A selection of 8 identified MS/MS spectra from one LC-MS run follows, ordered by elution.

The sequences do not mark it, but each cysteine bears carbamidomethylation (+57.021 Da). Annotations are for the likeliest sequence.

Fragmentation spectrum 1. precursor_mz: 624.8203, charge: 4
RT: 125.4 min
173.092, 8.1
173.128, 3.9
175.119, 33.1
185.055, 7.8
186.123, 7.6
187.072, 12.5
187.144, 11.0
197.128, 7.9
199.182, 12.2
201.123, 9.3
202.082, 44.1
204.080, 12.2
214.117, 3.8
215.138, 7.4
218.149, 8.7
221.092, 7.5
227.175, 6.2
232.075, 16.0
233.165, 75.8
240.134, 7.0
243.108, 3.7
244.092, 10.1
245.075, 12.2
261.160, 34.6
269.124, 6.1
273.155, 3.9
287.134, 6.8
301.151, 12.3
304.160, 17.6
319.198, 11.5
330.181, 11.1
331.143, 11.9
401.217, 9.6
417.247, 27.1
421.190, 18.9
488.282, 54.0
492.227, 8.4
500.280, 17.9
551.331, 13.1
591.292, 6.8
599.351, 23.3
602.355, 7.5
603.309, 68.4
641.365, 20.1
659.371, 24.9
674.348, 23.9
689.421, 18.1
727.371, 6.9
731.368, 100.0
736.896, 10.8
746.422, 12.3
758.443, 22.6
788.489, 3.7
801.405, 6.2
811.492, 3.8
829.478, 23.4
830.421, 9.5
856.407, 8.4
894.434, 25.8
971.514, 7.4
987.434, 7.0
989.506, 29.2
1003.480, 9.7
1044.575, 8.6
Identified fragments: 175.119 (y1) | 304.160 (y2) | 417.247 (y3) | 488.282 (y4) | 603.309 (y5) | 674.348 (y6) | 731.368 (y7) | 894.434 (y8) | 202.082 (b2) | 301.151 (b3) | 500.280 (b5) | 599.351 (b6) | 746.422 (b7) | 551.331 (b11^2) | 736.896 (b15^2) | 801.405 (b16^2) | 287.134 (y2-NH3) | 185.055 (b2-NH3) | 273.155 (a3) | 186.123 (GK internal) | 187.072 (AD internal) | 214.117 (NV internal) | 221.092 (YG internal) | 243.108 (GGQ internal) | 244.092 (GAD internal) | 245.075 (DE internal)
Potential peptides:
* SNVKAVFGKIGGQADEYGADALER at M+1 (prob. 99%)
Order taken from the database: S1-N2, K4-A5, G8-G11, G12-D15

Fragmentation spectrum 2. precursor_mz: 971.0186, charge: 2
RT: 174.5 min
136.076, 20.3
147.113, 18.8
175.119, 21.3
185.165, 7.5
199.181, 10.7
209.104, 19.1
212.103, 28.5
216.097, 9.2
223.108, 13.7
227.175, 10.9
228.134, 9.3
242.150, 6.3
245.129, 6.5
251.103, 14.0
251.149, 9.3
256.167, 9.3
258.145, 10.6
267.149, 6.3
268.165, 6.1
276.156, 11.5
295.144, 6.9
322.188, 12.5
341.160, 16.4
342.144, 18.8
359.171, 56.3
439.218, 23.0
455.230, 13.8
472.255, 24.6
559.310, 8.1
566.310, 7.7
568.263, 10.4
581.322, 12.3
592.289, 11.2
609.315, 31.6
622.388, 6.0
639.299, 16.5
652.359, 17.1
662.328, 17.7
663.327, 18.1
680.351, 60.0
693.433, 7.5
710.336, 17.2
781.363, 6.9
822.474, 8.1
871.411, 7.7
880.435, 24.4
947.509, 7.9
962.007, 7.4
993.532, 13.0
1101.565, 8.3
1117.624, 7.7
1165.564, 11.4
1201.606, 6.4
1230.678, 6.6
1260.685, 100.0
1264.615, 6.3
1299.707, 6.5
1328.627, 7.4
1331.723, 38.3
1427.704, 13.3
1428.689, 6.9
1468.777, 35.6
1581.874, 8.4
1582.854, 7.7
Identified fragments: 147.113 (y1) | 276.156 (y2) | 439.218 (y3) | 568.263 (y4) | 639.299 (y5) | 710.336 (y6) | 880.435 (y8) | 993.532 (y9) | 1260.685 (y12) | 1331.723 (y13) | 1468.777 (y14) | 1581.874 (y15) | 212.103 (b2) | 359.171 (b3) | 472.255 (b4) | 609.315 (b5) | 680.351 (b6) | 947.509 (b9) | 1117.624 (b11) | 559.310 (b11^2) | 258.145 (y2-H2O) | 341.160 (b3-H2O) | 342.144 (b3-NH3) | 455.230 (b4-NH3) | 592.289 (b5-NH3) | 663.327 (b6-NH3) | 581.322 (a5) | 652.359 (a6) | 962.007 (precursor-NH3^2) | 209.104 (HA internal) | 242.150 (GLA internal) | 245.129 (PF internal) | 251.149 (LH internal) | 256.167 (LAA internal) | 268.165 (PAV internal) | 322.188 (LHA internal) | 566.310 (PFLHA internal) | 136.076 (Y immonium)
Potential peptides:
* NPFLHAPAVLGLAAEYEK at M+1 (prob. 99%)
Order taken from the database: N1-P2, P7-V9

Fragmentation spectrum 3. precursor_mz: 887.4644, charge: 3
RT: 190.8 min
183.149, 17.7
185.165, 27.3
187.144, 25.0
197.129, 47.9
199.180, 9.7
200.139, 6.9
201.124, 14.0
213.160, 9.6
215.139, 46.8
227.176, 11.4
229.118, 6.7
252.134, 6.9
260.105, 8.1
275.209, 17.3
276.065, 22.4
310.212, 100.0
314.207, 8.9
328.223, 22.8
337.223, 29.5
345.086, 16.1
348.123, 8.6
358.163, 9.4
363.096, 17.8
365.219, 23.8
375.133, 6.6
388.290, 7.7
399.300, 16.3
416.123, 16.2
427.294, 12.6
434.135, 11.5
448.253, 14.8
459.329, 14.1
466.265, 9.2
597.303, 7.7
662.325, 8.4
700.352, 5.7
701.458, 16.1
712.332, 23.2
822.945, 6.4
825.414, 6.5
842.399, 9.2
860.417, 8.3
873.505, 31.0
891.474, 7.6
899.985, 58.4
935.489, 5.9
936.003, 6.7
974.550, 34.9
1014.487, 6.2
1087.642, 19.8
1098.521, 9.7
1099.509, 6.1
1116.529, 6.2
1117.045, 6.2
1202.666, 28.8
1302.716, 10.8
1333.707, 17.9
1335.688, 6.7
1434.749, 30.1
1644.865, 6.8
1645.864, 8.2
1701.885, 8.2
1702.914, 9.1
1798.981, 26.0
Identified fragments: 275.209 (y2) | 388.290 (y3) | 459.329 (y4) | 701.458 (y6) | 873.505 (y8) | 974.550 (y9) | 1087.642 (y10) | 1202.666 (y11) | 1333.707 (y12) | 1434.749 (y13) | 1644.865 (y15) | 822.945 (y15^2) | 1701.885 (y16) | 1798.981 (y17) | 899.985 (y17^2) | 935.489 (y18^2) | 1116.529 (y21^2) | 215.139 (b2) | 328.223 (b3) | 427.294 (b4) | 860.417 (b8) | 1014.487 (b10) | 891.474 (y17-NH3^2) | 197.129 (b2-H2O) | 310.212 (b3-H2O) | 842.399 (b8-H2O) | 187.144 (a2) | 185.165 (LV-CO internal) | 201.124 (DL-CO internal) | 213.160 (LV internal) | 229.118 (DL internal) | 252.134 (PGP internal) | 260.105 (VC internal) | 276.065 (CD internal) | 314.207 (TLV internal) | 345.086 (CDS-H2O internal) | 348.123 (TMD internal) | 358.163 (DLE internal) | 363.096 (CDS internal) | 365.219 (PGPI internal) | 375.133 (VCD internal) | 434.135 (CDSA internal) | 466.265 (PGPIT internal) | 597.303 (PGPITM internal) | 1645.864 (y15+i)
Potential peptides:
* LTLVCDSAPGPITMDLTGDLEALKK at M+2 (prob. 99%)
Order taken from the database: L1-T2, C5-S7, P11-I12, G18-D19, L20-E21

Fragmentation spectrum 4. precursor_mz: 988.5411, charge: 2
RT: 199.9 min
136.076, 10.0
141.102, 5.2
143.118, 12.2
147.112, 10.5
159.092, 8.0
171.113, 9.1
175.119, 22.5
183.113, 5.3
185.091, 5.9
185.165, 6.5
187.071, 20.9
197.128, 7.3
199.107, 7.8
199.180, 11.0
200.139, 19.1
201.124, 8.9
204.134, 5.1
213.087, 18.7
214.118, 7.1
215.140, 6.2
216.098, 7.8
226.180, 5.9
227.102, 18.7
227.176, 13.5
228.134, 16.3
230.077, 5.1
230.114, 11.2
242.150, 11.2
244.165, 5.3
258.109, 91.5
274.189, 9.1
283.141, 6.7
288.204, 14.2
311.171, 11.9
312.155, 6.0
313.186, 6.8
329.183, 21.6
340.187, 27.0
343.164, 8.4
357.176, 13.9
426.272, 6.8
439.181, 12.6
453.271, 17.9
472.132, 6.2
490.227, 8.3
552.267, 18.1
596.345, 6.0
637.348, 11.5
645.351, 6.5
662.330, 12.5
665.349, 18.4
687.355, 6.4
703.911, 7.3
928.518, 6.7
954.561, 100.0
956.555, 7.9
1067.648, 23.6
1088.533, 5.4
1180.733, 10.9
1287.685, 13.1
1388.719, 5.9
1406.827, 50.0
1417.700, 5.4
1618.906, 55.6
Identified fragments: 175.119 (y1) | 274.189 (y2) | 645.351 (y5) | 954.561 (y8) | 1067.648 (y9) | 1180.733 (y10) | 1406.827 (y12) | 703.911 (y12^2) | 1618.906 (y14) | 187.071 (b2) | 258.109 (b3) | 357.176 (b4) | 230.114 (a3) | 329.183 (a4) | 143.118 (AV-CO internal) | 171.113 (AV internal) | 185.091 (PD-CO internal) | 197.128 (VP internal) | 199.107 (PE-CO internal) | 199.180 (LL-CO internal) | 213.087 (PD internal) | 227.102 (PE internal) | 227.176 (LL internal) | 312.155 (VPD internal) | 340.187 (PEL internal) | 439.181 (PDPE internal) | 453.271 (PELL internal) | 552.267 (PDPEL internal) | 665.349 (PDPELL internal)
Potential peptides:
* ADAVPDPELLPLVELEVR at M+1 (prob. 99%)
Order taken from the database: A1-D2, P5-D6, P7-E8, P11-V13, E14-E16

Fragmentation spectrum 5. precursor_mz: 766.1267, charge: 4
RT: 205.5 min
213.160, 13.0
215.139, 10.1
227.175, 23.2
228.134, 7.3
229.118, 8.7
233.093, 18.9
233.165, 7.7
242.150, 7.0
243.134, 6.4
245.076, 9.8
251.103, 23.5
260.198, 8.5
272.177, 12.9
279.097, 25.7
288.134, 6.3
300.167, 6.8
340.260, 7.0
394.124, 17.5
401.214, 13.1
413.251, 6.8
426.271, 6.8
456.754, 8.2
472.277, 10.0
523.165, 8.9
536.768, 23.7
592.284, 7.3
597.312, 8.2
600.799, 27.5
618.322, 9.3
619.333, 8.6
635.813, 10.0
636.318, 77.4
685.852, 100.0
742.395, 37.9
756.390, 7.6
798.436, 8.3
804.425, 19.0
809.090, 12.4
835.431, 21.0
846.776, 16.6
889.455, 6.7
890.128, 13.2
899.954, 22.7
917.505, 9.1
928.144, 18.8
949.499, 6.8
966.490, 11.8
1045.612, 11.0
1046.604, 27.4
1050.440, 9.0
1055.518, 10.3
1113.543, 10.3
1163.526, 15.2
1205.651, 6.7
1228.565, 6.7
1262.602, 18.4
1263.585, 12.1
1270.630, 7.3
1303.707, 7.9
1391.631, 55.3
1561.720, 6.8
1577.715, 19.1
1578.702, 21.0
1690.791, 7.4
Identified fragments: 401.214 (y3) | 456.754 (y9^2) | 536.768 (y10^2) | 600.799 (y11^2) | 636.318 (y12^2) | 685.852 (y13^2) | 742.395 (y14^2) | 835.431 (y15^2) | 899.954 (y16^2) | 949.499 (y17^2) | 809.090 (y21^3) | 846.776 (y22^3) | 928.144 (y24^3) | 966.490 (y25^3) | 279.097 (b2) | 394.124 (b3) | 523.165 (b4) | 1050.440 (b8) | 1163.526 (b9) | 1262.602 (b10) | 1391.631 (b11) | 1577.715 (b12) | 1690.791 (b13) | 597.312 (y5-NH3) | 1055.518 (y10-NH3) | 592.284 (y11-NH3^2) | 251.103 (a2) | 213.160 (LV internal) | 215.139 (EL-CO internal) | 228.134 (AVG internal) | 229.118 (VE internal) | 242.150 (AAV internal) | 243.134 (EL internal) | 245.076 (DE internal)
Potential peptides:
* YDDELEERLVEWIVAQCGAAVGRPER at M+1 (prob. 99%)
Order taken from the database: E6-R8, G18-R23, P24-R26

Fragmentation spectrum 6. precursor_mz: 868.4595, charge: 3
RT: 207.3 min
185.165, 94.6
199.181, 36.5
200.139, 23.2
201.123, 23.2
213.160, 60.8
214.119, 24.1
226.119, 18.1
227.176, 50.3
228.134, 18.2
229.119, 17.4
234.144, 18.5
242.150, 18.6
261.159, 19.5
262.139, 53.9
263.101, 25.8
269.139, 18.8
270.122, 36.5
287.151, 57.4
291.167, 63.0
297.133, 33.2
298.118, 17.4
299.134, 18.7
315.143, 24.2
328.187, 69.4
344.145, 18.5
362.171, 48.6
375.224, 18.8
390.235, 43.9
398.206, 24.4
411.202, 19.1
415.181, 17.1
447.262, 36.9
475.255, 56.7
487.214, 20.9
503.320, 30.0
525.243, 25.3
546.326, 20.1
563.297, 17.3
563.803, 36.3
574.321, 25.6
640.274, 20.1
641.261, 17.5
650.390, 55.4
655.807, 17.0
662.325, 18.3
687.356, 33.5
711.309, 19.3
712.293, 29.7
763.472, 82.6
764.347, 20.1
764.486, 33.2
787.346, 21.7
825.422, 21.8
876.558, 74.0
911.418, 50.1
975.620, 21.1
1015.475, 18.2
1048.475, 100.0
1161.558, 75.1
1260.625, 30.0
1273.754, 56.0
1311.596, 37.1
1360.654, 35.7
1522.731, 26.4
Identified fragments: 234.144 (y2) | 291.167 (y3) | 390.235 (y4) | 503.320 (y5) | 650.390 (y6) | 763.472 (y7) | 876.558 (y8) | 975.620 (y9) | 1273.754 (y12) | 315.143 (b2) | 297.133 (b2-H2O) | 298.118 (b2-NH3) | 411.202 (b3-NH3) | 525.243 (b4-H2O) | 640.274 (b5-H2O) | 641.261 (b5-NH3) | 711.309 (b6-H2O) | 712.293 (b6-NH3) | 1311.596 (b11-NH3) | 655.807 (b11-H2O^2) | 287.151 (a2) | 299.134 (PSN internal) | 344.145 (LDD internal) | 398.206 (PSNV internal) | 415.181 (LDDA internal) | 487.214 (KEND internal)
Potential peptides:
* QWLDDALKENDPSNVILFLVGSK at M+2 (prob. 85%)
Order taken from the database: Q1-W2, L3-D11, P12-N14, S22-K23

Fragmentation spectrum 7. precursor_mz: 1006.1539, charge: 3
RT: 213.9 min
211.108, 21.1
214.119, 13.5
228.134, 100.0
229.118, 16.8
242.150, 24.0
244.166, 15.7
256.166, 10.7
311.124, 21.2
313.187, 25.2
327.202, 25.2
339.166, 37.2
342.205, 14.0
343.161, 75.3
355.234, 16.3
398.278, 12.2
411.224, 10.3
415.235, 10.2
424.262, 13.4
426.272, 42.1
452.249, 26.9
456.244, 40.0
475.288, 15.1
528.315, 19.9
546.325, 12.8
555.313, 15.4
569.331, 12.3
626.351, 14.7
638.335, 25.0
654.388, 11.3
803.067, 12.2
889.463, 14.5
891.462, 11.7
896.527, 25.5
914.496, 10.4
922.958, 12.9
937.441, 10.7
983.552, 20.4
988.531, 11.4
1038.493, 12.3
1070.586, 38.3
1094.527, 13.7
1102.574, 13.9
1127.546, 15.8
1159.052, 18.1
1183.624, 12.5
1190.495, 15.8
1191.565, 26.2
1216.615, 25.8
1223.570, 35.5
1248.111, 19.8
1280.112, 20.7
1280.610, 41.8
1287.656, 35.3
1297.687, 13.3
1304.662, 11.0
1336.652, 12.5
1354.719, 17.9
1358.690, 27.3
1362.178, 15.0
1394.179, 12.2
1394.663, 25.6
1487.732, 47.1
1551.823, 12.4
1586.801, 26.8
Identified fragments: 937.441 (y8) | 1038.493 (y9) | 922.958 (y15^2) | 1094.527 (y18^2) | 1159.052 (y19^2) | 1223.570 (y20^2) | 1280.112 (y21^2) | 1336.652 (y22^2) | 1394.179 (y23^2) | 228.134 (b2) | 343.161 (b3) | 456.244 (b4) | 569.331 (b5) | 1586.801 (b13) | 1191.565 (y20-CH4SO^2) | 1248.111 (y21-CH4SO^2) | 1304.662 (y22-CH4SO^2) | 211.108 (b2-NH3) | 342.205 (LDL internal) | 1280.610 (y21^2+i)
Potential peptides:
* NLDLLEEDLDFLRDQFTTTEVNM[Oxidation]AR at M+2 (prob. 90%)
Order taken from the database: N1-L2, D8-D10, F11-R13, D14-F16, T18-R25

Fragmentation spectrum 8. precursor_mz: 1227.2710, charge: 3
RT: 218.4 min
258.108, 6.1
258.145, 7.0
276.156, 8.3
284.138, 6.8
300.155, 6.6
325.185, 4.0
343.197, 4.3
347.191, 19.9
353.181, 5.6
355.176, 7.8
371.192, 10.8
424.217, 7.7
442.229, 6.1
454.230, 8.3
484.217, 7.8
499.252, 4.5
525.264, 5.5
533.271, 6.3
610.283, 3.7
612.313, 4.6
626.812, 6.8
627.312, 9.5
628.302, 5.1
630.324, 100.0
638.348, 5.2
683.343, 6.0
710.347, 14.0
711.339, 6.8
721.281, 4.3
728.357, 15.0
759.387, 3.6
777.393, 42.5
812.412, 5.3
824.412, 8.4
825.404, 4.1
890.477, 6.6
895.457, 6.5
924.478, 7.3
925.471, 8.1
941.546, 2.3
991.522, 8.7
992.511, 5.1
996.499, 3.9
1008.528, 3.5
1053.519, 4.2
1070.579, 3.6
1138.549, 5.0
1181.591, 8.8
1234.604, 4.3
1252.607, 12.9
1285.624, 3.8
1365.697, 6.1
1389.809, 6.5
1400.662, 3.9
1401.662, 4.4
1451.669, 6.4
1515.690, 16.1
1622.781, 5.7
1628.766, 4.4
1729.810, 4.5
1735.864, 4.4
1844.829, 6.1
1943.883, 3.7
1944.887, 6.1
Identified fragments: 276.156 (y2) | 347.191 (y3) | 533.271 (y4) | 630.324 (y5) | 777.393 (y6) | 890.477 (y7) | 991.522 (y8) | 1138.549 (y9) | 1285.624 (y10) | 1400.662 (y11) | 1515.690 (y12) | 1628.766 (y13) | 1729.810 (y14) | 1844.829 (y15) | 1943.883 (y16) | 258.108 (b3) | 371.192 (b4) | 442.229 (b5) | 499.252 (b6) | 627.312 (b7) | 728.357 (b8) | 825.404 (b9) | 924.478 (b10) | 1053.519 (b11) | 1181.591 (b12) | 1252.607 (b13) | 1365.697 (b14) | 1622.781 (b17) | 1735.864 (b18) | 258.145 (y2-H2O) | 612.313 (y5-H2O) | 759.387 (y6-H2O) | 353.181 (b4-H2O) | 424.217 (b5-H2O) | 610.283 (b7-NH3) | 710.347 (b8-H2O) | 711.339 (b8-NH3) | 1234.604 (b13-H2O) | 343.197 (a4) | 284.138 (PW internal) | 300.155 (LAD internal) | 355.176 (PWA internal) | 454.230 (PVEQ internal) | 484.217 (PWAE internal) | 525.264 (PVEQA internal) | 638.348 (PVEQAL internal) | 1401.662 (y11+i) | 1944.887 (y16+i)
Potential peptides:
* EAGLAGQTPVEQALADAIVDTIDDFM[Oxidation]TLFPWAEK at M+1 (prob. 99%)
Order taken from the database: E1-G3, A15-A17, E33-K34

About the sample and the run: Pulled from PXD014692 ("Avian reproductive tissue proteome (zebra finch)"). Sample source (organism): Taeniopygia guttata. The protease here was trypsin. Spectra were acquired by HCD fragmentation; the instrument was Q Exactive.